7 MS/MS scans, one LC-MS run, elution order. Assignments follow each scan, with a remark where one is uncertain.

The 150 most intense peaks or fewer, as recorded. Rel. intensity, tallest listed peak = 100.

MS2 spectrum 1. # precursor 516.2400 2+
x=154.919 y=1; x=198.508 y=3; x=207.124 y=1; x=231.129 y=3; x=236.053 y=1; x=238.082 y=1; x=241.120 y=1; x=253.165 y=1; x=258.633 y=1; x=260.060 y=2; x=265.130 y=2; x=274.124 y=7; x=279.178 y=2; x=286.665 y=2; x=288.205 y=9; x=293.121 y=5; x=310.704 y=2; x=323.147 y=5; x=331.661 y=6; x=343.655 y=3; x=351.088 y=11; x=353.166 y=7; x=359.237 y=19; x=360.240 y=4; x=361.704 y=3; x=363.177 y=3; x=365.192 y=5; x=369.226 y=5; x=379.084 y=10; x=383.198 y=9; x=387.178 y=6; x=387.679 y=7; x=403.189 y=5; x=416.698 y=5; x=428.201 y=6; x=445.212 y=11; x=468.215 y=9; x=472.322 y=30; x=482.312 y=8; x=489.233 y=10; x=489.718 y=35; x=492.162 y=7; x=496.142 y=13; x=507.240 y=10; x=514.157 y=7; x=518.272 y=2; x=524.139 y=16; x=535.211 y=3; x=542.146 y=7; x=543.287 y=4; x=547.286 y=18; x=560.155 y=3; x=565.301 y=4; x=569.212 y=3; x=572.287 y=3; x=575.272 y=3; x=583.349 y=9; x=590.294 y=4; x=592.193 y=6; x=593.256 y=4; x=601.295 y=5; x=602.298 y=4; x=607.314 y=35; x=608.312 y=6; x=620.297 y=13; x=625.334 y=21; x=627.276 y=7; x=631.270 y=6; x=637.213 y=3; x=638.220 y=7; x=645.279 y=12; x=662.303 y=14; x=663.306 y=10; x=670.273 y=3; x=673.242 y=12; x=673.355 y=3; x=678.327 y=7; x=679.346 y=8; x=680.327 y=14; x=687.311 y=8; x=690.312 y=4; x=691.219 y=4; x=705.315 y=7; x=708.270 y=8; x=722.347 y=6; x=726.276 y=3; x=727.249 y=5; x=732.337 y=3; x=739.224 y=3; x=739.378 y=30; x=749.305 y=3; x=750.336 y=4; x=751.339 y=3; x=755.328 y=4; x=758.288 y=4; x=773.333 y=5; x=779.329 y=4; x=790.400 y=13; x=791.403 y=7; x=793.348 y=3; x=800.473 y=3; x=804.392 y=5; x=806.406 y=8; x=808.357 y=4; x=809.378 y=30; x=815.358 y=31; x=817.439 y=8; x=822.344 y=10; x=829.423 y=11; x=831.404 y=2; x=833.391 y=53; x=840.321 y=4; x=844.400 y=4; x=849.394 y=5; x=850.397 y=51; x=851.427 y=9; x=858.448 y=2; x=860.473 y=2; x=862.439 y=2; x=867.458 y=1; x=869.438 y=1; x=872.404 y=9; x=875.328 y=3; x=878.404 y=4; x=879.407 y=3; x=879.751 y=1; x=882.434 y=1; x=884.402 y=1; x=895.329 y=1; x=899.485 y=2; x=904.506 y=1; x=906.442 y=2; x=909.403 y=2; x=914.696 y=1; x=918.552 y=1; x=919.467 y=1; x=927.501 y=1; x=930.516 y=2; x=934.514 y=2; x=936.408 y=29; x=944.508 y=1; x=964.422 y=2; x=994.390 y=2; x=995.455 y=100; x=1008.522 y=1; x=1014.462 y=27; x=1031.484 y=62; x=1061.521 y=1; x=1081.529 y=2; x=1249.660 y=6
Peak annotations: y2 at 288.21 | y3 at 359.24 | y3 13C at 360.24 | y4 at 472.32 | p-H2O^2+ at 507.24 | b4-H2O at 542.15 | b4 at 560.16 | y5-H2O at 607.31 | y5-H2O 13C at 608.31 | y5 at 625.33 | b5 at 673.24 | y6-NH3 at 722.35 | b6-H2O at 726.28 | b6-NH3 at 727.25 | y6 at 739.38 | b7-NH3 at 840.32 | y7-H2O at 850.40
Interpretation: YENELALR with an aluminium ion in place of three protons (+23.958 Da) (unlocalised)
Assignment confidence: 0.90
Measured neutral mass: 1030.465 Da

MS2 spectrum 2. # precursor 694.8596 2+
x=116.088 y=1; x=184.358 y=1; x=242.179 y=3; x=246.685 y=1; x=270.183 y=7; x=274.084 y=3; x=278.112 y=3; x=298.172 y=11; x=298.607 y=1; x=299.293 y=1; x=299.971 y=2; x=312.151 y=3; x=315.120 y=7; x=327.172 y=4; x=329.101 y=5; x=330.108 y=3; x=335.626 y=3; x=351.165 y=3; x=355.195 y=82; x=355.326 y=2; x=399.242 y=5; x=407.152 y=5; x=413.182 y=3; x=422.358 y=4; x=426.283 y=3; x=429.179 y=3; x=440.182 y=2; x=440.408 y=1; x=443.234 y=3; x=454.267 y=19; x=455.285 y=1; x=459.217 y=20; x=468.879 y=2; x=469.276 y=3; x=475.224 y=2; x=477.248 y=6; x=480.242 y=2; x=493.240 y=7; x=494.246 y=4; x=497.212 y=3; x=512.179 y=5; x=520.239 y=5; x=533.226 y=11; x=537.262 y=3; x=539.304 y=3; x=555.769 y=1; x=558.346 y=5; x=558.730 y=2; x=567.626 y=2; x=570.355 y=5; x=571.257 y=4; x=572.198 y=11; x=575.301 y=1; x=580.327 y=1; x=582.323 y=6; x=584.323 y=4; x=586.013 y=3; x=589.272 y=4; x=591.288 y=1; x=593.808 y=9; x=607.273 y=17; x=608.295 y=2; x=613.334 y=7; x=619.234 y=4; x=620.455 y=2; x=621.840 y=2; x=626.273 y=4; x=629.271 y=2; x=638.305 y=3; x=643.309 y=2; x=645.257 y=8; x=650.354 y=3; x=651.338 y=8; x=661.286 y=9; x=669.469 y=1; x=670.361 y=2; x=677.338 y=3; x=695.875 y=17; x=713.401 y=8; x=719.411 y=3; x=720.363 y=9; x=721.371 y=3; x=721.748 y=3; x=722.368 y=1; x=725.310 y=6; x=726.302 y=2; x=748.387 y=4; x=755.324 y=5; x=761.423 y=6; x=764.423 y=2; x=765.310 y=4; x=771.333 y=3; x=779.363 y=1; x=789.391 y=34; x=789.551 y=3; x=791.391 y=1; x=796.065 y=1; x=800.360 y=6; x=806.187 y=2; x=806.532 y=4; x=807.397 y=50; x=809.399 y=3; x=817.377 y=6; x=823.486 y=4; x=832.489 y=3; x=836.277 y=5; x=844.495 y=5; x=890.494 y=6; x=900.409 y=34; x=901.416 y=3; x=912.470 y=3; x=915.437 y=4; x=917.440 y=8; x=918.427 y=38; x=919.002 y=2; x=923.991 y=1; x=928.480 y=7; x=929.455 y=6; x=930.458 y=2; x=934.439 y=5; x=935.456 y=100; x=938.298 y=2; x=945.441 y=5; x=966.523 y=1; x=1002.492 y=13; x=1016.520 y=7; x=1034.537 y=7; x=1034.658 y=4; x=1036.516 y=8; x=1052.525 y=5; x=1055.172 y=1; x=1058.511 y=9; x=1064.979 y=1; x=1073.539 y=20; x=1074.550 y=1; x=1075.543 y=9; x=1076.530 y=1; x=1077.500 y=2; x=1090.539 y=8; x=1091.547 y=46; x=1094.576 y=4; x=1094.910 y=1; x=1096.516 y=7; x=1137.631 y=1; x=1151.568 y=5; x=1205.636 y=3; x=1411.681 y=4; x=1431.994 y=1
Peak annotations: none
Interpretation: no reliable match
Measured neutral mass: 1387.705 Da

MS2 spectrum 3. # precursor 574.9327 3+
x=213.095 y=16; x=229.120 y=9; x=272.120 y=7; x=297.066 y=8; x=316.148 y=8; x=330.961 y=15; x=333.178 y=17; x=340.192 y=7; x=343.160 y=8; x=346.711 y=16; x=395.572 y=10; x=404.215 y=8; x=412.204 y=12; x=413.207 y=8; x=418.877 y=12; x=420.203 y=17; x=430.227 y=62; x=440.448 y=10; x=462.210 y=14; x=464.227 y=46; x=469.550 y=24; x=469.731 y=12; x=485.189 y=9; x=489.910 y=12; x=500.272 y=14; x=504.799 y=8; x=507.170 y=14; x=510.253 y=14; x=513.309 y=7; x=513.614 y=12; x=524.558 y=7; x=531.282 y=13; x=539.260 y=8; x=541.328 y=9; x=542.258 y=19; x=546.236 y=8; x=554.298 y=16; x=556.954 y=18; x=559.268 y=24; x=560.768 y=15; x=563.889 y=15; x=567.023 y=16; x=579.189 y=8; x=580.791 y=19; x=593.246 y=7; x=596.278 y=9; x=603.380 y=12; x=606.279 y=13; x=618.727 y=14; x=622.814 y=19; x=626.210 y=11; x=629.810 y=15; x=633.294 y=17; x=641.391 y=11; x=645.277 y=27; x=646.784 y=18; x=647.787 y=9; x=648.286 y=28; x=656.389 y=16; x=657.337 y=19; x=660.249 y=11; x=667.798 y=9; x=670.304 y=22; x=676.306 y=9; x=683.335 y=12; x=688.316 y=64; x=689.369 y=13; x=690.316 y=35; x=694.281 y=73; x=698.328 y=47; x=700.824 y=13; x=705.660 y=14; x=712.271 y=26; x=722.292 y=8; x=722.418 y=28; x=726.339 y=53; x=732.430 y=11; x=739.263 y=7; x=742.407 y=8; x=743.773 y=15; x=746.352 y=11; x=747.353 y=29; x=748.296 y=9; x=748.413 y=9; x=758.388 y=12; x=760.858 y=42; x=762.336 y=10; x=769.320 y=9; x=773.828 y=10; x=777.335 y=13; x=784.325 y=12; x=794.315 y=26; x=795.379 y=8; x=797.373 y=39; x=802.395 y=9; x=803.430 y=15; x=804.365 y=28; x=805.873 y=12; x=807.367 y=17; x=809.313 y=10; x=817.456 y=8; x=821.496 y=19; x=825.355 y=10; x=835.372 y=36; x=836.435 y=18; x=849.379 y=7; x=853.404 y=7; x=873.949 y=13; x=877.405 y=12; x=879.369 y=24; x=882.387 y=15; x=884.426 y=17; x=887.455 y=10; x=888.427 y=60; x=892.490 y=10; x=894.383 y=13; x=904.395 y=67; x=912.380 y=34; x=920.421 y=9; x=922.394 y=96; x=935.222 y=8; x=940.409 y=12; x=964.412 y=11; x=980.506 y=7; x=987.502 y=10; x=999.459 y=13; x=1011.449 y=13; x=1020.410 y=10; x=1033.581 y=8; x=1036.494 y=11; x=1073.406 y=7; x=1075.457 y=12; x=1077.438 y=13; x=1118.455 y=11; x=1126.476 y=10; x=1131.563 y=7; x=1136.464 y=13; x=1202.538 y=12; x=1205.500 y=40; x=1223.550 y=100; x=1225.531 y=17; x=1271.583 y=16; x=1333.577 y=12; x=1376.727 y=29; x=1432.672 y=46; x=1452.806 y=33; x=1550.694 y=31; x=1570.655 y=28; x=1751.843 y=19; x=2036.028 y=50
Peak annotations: b2 at 229.12 | y3-NH3 at 316.15 | y3 at 333.18 | y4 at 430.23 | int EEPE at 485.19 | b5 at 500.27 | y5 at 559.27 | y6-H2O at 670.30 | y6 at 688.32 | y13^2+ at 698.33 | b8 at 835.37 | y8 at 888.43 | b9-H2O at 904.40 | b9 at 922.39 | y9 at 987.50 | y10 at 1126.48 | y11 at 1223.55
Interpretation: IDVTAPDVSIEEPEGK with an aluminium ion in place of three protons (+23.958 Da); the site is not settled
Assignment confidence: 0.90
Species: Homo sapiens
Measured neutral mass: 1721.776 Da

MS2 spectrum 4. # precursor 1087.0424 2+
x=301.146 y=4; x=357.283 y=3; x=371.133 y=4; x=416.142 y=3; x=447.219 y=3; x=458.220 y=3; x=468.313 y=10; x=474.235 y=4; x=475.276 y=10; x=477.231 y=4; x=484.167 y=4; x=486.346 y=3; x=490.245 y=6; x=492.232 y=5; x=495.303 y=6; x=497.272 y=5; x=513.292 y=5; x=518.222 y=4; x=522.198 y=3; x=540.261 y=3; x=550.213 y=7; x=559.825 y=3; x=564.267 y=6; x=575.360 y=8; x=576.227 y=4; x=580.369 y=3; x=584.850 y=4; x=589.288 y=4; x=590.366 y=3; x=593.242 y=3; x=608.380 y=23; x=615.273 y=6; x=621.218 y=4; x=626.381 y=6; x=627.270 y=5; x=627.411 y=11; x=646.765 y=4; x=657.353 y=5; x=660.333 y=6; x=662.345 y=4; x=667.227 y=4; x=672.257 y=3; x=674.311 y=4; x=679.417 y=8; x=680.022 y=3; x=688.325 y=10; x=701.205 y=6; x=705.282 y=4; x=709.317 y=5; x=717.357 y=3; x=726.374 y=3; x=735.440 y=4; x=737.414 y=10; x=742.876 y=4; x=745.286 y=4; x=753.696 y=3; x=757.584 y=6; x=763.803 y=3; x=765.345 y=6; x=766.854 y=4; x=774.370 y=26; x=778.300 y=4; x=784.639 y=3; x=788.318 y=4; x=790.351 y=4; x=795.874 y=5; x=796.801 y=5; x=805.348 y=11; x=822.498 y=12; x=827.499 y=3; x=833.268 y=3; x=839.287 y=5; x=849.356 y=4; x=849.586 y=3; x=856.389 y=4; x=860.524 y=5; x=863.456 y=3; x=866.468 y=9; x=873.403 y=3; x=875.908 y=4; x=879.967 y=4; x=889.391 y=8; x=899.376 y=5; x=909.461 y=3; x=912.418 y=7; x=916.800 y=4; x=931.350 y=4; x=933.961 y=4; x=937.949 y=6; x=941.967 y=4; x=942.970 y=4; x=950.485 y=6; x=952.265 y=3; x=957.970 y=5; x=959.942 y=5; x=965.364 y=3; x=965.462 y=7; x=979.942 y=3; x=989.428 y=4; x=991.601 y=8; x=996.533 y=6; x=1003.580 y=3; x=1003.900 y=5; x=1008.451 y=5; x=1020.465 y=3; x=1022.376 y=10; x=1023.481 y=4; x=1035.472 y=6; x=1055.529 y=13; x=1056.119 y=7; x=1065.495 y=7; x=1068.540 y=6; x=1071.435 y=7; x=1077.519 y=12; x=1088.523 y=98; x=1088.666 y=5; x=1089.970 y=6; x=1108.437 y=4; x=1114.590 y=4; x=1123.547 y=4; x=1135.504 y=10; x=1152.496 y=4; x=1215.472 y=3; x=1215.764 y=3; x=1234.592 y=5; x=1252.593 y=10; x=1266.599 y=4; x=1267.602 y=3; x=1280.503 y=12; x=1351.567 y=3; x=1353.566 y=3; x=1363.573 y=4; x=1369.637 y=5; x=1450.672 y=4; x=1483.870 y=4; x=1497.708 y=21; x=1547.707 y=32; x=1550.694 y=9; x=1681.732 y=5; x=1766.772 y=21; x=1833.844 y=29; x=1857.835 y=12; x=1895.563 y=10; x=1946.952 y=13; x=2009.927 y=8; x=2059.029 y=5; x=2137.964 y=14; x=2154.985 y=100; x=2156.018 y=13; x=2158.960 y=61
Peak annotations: b4 at 468.31 | y5 at 589.29 | b6-H2O at 608.38 | b6 at 626.38 | y6 at 660.33 | y14-H2O^2+ at 765.35 | y14^2+ at 774.37 | b8 at 822.50 | y18-NH3^2+ at 965.46 | b10-H2O at 1003.58 | y10 at 1152.50 | y12 at 1351.57 | y13 at 1450.67 | y14 at 1547.71 | y17 at 1833.84 | y18 at 1946.95
Interpretation: ILLQGTPVAQM(ox)TEDAIDGER
Assignment confidence: 0.60
Alternative assignments: ILLQGTPVAQM(ox)TEDAVDAER (prob. 0.20)
Different peptides fit this precursor.
Measured neutral mass: 2172.070 Da

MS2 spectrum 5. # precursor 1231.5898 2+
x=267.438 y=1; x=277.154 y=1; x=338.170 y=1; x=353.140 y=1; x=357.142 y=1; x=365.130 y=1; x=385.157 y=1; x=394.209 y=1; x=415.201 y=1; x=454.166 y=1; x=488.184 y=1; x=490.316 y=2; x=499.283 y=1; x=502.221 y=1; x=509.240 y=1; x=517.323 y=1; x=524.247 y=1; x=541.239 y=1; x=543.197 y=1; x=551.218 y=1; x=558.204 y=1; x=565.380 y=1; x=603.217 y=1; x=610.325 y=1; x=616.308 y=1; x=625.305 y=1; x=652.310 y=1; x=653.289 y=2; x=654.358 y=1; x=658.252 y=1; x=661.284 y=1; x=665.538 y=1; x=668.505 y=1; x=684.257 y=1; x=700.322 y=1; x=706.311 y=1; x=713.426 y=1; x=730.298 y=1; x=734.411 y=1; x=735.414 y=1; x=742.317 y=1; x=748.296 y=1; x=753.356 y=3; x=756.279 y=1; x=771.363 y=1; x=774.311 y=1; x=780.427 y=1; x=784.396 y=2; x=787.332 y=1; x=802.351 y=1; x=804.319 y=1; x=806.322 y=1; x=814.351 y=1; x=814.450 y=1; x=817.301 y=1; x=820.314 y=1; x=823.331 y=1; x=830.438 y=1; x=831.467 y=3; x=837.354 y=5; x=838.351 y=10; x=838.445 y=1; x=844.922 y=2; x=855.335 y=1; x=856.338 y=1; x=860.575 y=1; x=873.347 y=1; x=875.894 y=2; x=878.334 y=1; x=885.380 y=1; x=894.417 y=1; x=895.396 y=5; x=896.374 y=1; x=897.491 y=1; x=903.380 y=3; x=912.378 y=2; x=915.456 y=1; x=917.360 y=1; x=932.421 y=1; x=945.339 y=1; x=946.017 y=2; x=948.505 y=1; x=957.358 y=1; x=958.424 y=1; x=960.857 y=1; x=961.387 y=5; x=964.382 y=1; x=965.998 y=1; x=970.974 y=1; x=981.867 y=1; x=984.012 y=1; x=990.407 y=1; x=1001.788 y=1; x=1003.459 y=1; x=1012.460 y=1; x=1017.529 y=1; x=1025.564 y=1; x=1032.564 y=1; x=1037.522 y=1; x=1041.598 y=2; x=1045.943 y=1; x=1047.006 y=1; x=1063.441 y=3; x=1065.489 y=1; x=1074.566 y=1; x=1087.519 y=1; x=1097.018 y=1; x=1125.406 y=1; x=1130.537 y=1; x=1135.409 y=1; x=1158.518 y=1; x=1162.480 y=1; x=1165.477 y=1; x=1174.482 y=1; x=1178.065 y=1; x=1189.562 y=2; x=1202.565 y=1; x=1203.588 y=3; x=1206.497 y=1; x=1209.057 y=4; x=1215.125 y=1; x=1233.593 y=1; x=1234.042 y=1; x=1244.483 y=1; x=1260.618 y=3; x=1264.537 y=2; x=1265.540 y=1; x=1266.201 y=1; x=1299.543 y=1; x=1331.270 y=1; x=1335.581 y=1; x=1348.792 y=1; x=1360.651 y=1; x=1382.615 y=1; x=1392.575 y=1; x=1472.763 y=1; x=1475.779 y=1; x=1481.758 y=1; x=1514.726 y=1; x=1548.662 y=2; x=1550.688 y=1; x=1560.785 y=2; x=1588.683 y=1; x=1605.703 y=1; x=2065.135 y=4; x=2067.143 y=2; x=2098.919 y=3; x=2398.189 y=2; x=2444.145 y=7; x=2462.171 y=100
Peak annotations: y5-NH3 at 499.28 | b8-CH4SO at 653.29 | y7 at 734.41 | y7 13C at 735.41 | b9 at 804.32 | y8-NH3 at 814.45 | y8 at 831.47 | b10-H2O at 885.38 | b10 at 903.38 | b11 at 990.41 | y10 at 1074.57 | y11 at 1189.56 | b13 at 1202.57 | y12 at 1260.62 | y14 at 1472.76 | p at 2462.17
Interpretation: VSN(-nh3)GAGTM(ox)SVSLVADENPFAQGALK
Assignment confidence: 0.35
Measured neutral mass: 2461.165 Da

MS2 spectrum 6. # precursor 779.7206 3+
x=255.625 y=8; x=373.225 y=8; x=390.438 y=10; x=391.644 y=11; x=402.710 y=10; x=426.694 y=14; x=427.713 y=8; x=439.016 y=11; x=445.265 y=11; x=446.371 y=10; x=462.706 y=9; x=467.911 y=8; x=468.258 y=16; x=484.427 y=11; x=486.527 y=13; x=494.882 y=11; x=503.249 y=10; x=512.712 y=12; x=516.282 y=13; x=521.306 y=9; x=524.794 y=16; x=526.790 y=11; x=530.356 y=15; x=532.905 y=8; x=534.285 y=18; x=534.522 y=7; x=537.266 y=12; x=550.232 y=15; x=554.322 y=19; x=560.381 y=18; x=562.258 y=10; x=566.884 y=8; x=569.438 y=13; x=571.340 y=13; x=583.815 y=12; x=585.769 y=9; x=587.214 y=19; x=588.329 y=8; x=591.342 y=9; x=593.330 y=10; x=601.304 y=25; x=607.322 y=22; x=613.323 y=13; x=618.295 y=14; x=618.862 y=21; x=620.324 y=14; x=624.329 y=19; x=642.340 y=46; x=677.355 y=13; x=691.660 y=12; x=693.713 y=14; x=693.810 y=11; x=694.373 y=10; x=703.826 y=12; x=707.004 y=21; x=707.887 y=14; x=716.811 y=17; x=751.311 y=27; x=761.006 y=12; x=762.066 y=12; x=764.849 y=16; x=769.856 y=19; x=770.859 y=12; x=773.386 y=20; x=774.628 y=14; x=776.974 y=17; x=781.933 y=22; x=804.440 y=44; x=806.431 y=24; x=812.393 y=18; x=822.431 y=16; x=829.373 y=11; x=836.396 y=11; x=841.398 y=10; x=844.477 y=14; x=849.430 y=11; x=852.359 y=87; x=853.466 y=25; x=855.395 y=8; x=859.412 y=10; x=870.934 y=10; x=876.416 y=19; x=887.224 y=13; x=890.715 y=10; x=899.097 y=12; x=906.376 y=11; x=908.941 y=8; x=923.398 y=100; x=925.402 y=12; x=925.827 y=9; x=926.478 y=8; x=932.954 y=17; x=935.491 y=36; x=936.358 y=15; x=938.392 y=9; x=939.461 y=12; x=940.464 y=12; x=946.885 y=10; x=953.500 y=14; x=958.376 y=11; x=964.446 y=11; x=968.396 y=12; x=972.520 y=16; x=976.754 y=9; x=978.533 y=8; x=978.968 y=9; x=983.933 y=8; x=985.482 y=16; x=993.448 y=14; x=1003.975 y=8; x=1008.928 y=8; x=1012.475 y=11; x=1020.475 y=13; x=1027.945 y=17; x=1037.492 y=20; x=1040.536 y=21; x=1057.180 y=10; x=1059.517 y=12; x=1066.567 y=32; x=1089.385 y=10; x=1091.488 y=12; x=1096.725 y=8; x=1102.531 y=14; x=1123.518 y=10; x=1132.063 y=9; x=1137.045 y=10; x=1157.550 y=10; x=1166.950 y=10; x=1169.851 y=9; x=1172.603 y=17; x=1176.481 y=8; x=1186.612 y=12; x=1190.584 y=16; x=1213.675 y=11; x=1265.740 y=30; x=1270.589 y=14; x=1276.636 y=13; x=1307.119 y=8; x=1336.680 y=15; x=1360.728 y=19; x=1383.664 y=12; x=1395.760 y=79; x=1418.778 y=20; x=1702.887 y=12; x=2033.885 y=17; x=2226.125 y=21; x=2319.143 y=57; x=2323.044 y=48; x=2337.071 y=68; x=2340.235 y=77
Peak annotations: y6^2+ at 426.69 | b9-H2O^2+ at 468.26 | b10-H2O^2+ at 524.79 | y9^2+ at 562.26 | b11^2+ at 607.32 | b12-NH3^2+ at 642.34 | y5 at 751.31 | p-H2O^3+ at 773.39 | y6 at 852.36 | y7-NH3 at 906.38 | y7 at 923.40 | b9-H2O at 935.49 | b9 at 953.50 | y9-CH4SO at 1059.52 | b10 at 1066.57 | y9 at 1123.52 | y10 at 1270.59 | y11 at 1383.66 | b13-H2O at 1395.76
Interpretation: QVEGKNPVTIFSLATNEM(ox)WR picked at isotope +1
Assignment confidence: 0.40
Measured neutral mass: 2336.140 Da (M+1 peak)

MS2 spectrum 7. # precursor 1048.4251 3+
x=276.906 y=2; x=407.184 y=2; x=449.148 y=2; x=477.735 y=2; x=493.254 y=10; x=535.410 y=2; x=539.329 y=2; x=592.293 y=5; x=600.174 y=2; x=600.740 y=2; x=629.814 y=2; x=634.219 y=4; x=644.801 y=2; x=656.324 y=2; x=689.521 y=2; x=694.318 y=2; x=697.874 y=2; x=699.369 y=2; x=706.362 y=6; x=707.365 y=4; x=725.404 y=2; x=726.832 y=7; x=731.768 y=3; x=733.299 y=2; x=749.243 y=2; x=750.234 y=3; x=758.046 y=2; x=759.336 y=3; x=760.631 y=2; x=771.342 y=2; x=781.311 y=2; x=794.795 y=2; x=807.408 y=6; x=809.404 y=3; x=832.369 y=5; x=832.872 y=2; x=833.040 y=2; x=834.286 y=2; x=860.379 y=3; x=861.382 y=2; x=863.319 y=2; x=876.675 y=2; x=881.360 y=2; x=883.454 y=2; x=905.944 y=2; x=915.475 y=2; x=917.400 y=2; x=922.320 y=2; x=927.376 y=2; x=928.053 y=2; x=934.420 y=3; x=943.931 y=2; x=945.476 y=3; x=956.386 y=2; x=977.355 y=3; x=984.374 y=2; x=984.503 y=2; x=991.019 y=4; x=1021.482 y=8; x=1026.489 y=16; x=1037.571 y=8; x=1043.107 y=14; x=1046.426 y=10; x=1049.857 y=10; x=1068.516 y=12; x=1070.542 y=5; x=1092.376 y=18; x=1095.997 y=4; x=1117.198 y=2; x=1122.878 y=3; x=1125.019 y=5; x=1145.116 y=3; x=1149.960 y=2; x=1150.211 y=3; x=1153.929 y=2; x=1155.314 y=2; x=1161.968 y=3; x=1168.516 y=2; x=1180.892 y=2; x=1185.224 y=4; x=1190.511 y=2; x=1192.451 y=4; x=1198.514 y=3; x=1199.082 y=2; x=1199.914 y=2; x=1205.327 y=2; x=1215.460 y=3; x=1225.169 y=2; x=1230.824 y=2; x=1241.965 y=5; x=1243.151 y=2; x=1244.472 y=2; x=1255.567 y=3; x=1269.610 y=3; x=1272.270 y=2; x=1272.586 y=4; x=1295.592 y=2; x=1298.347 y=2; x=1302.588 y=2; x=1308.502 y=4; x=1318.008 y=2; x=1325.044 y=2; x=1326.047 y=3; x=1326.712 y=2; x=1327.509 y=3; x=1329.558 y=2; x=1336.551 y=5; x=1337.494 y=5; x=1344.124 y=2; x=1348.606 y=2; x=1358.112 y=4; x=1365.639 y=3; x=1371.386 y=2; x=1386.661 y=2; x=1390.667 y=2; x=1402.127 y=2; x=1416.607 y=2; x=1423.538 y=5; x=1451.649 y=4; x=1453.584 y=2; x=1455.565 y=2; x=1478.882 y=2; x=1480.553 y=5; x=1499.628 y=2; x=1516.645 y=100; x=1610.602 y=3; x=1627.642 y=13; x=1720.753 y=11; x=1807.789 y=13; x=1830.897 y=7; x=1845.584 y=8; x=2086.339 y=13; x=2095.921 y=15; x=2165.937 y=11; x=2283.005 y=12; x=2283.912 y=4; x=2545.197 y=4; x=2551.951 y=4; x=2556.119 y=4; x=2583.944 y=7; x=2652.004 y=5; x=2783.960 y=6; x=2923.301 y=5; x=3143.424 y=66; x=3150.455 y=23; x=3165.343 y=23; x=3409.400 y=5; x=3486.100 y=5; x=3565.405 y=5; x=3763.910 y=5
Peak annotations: y8^2+ at 477.74 | y4 at 493.25 | b6 at 634.22 | y12^2+ at 644.80 | y6 at 706.36 | y6 13C at 707.37 | b7 at 749.24 | y7 at 807.41 | y15^2+ at 832.37 | y15^2+ 13C at 832.87 | b9 at 977.36 | y10 at 1068.52 | b10 at 1092.38 | b13 at 1423.54 | b14 at 1480.55 | y14-NH3 at 1499.63 | y14 at 1516.65 | b15-NH3 at 1610.60 | b15 at 1627.64 | y16 at 1720.75 | y17 at 1807.79 | b24 at 2551.95
Interpretation: NGEEGM(ox)DIDDPFSGFPMGM(diox)GGFTNVNFGR
Assignment confidence: 0.30
Alternative assignments: NGEEGM(ox)DIDDPFSGFPM(diox)GMGGFTNVNFGR (prob. 0.05)
These differ only in where the modification sits.
Measured neutral mass: 3142.253 Da

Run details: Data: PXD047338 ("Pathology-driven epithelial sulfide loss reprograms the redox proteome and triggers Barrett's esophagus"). Derived from Homo sapiens. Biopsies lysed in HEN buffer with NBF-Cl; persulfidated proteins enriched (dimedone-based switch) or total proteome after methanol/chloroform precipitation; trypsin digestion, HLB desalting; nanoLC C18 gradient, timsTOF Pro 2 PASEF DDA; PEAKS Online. Conditions of this sample: material: esophageal biopsy. Protease used: trypsin. Acquired on timsTOF Pro 2.